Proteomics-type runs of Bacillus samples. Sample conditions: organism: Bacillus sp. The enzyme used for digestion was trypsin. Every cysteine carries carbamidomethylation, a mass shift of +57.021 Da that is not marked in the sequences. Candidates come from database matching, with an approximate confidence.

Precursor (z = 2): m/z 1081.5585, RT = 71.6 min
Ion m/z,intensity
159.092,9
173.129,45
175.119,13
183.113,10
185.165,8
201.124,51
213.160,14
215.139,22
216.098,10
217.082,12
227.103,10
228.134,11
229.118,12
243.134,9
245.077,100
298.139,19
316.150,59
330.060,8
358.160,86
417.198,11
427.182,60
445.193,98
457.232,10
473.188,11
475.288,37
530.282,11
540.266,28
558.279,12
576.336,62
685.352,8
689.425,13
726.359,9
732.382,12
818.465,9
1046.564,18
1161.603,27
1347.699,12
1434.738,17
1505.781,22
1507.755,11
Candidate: SIDEIVASSVDVEEITTNLK (confidence 0.99)
Modified residues: none; Molecular formula: C92H156N22O37; Calculated mass: 2161.1002 Da; Precursor error: +1.1 ppm; Backbone bonds with an ion: 13 of 19; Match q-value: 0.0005; Neutral mass: 2161.102 Da; Residues the ladder does not order: S1-I2, S9-V10, V12-E13, T17-K20
Peak identities:
y4	475.29
y5	576.34
y6	689.43
y7	818.47
y9	1046.56
y10	1161.60
y12	1347.70
y13	1434.74
y14	1505.78
b2	201.12
b3	316.15
b4	445.19
b5	558.28
b2-18	183.11
b3-18	298.14
b4-18	427.18
b5-18	540.27
a2	173.13
a4	417.20
a5	530.28
internal IV-28	185.17
internal IV	213.16
internal IT	215.14
internal TN	216.10
internal DE-28	217.08
internal NL	228.13
internal ID	229.12
internal EI	243.13
internal DE	245.08
internal IDE	358.16
internal DEIV	457.23
internal DVEE	473.19